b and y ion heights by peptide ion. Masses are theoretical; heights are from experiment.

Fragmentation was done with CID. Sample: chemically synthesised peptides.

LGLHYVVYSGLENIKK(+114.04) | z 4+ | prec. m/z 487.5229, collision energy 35
171.113 2 b2
251.671 3 y3^2
261.156 15 y1
305.847 2 y7^3
308.692 3 y4^2
334.857 21 y8^3
342.197 7 b6^2
373.214 5 y5^2
389.251 70 y2
391.732 24 b7^2
421.256 4 b4
422.235 6 y10^3
429.756 14 y6^2
455.258 5 y11^3
458.267 58 y7^2
473.263 73 b8^2
501.783 1 y8^2
502.335 70 y3
509.612 1 y12^3
516.779 16 b9^2
545.290 8 b10^2
555.298 4 y13^3
562.979 2 b15^3
583.314 100 y9^2
584.319 12 b5
592.993 10 y14^3
601.832 5 b11^2
612.000 67 y15^3
616.378 16 y4
632.848 8 y10^2
666.353 5 b12^2
683.388 11 b6
723.375 2 b13^2
745.420 8 y5
763.914 1 y12^2
779.917 2 b14^2
782.456 30 b7
832.444 7 y13^2
915.526 1 y7
945.519 5 b8

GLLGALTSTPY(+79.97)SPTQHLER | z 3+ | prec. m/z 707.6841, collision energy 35
284.197 3 b3
341.218 2 b4
412.255 15 b5
440.735 2 y7^2
484.251 1 y8^2
525.340 21 b6
554.305 2 y4
605.766 5 y9^2
626.387 23 b7
654.293 38 y10^2
682.363 1 y5
748.332 30 y12^2
798.856 100 y13^2
814.467 7 b9
855.398 56 y14^2
880.464 3 y7
890.917 16 y15^2
911.520 2 b10
919.428 47 y16^2
967.496 5 y8
973.967 2 b18^2
975.970 10 y17^2
1210.525 1 y9

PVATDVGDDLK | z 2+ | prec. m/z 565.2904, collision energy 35
197.128 16 b2
260.197 25 y2
268.166 10 b3
369.213 5 b4
375.224 8 y3
381.187 1 y7^2
467.230 3 y9^2
484.240 18 b5
490.251 8 y4
516.764 6 y10^2
547.272 67 y5
583.309 7 b6
640.330 5 b7
646.341 22 y6
755.357 8 b8
761.368 20 y7
862.415 26 y8
870.384 41 b9
933.452 100 y9
983.468 12 b10
1032.521 9 y10

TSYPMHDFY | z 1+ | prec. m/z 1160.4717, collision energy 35
449.203 2 b4
581.235 27 y4
712.276 4 y5
717.302 12 b6
809.329 100 y6
832.329 41 b7
972.392 36 y7
979.398 55 b8
1059.424 2 y8

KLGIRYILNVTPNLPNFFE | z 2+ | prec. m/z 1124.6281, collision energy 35
442.197 2 y3
536.337 2 b9^2
568.393 2 b5
585.872 2 b10^2
636.395 2 b11^2
653.293 41 y5
684.922 1 b12^2
731.456 3 b6
766.377 9 y6
798.485 4 b14^2
844.540 8 b7
847.012 3 b15^2
880.420 4 y7
904.033 8 b16^2
918.986 2 y15^2
957.624 14 b8
975.528 3 y16^2
977.473 100 y8
1004.039 1 y17^2
1051.101 42 b18^2
1060.581 5 y18^2
1071.667 10 b9
1078.520 33 y9
1170.736 39 b10
1177.589 2 y10
1271.783 54 b11
1291.632 5 y11
1368.836 2 b12
1404.716 4 y12
1482.879 8 b13
1595.963 56 b14
1836.964 2 y15

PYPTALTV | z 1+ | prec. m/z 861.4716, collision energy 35
261.123 1 b2
332.218 1 y3
459.224 6 b4
530.261 21 b5
601.356 94 y6
643.345 100 b6
744.393 48 b7
764.419 4 y7

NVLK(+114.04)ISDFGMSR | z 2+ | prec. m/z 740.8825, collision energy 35
214.119 1 b2
262.151 7 y2
327.203 16 b3
356.658 25 y6^2
385.232 2 b6^2
393.191 6 y3
442.745 2 b7^2
450.213 16 y4
456.716 3 y8^2
516.280 1 b8^2
569.341 22 b4
577.785 15 y9^2
597.281 47 y5
610.311 8 b10^2
634.327 100 y10^2
653.827 5 b11^2
682.425 29 b5
683.861 54 y11^2
712.308 43 y6
769.457 7 b6
799.340 73 y7
884.484 21 b7
912.424 87 y8
1031.552 9 b8
1088.573 8 b9
1154.562 26 y9
1219.614 8 b10
1267.646 13 y10
1306.646 4 b11

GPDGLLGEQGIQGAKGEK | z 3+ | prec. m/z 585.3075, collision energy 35
270.108 8 b3
327.130 2 b4
333.177 2 y3
440.214 10 b5
444.251 3 y9^2
461.272 1 y4
508.280 5 y10^2
532.309 1 y5
553.298 17 b6
572.801 4 y11^2
589.330 2 y6
601.312 47 y12^2
657.854 100 y13^2
714.396 15 y14^2
717.389 5 y7
739.362 2 b8
742.907 41 y15^2
800.420 52 y16^2
804.405 2 b17^2
887.495 2 y9
924.442 3 b10

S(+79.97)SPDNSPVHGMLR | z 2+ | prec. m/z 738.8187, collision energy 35
255.038 7 b2
288.203 4 y2
352.090 72 b3
405.226 1 y7^2
419.243 10 y3
448.742 2 y8^2
467.117 4 b4
476.265 37 y4
501.190 2 b9^2
505.764 36 y9^2
529.701 5 b10^2
563.277 3 y10^2
581.160 6 b5
595.221 8 b11^2
611.803 100 y11^2
613.324 28 y5
651.763 6 b12^2
655.320 59 y12^2
668.192 8 b6
712.392 25 y6
765.245 3 b7
809.445 32 y7
864.313 1 b8
896.477 15 y8
1001.372 14 b9
1010.520 19 y9
1058.394 10 b10
1125.547 12 y10
1189.434 3 b11
1302.518 5 b12

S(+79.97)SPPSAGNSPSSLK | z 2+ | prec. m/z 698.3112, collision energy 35
260.197 1 y2
347.229 1 y3
522.770 1 y11^2
531.314 5 y5
571.296 100 y12^2
607.212 1 b6
614.812 2 y13^2
618.346 5 y6
732.389 3 y7
789.410 10 y8
860.447 4 y9
865.309 1 b9
1044.532 13 y11
1136.426 1 b12

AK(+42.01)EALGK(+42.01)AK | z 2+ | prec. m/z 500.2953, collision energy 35
147.113 2 y1
218.150 5 y2
223.142 4 y4^2
242.150 37 b2
371.193 28 b3
388.255 4 y3
427.243 2 b8^2
442.230 11 b4
445.277 40 y4
464.777 43 y8^2
555.314 19 b5
558.361 16 y5
612.335 4 b6
629.398 39 y6
758.441 100 y7
782.441 10 b7
853.478 15 b8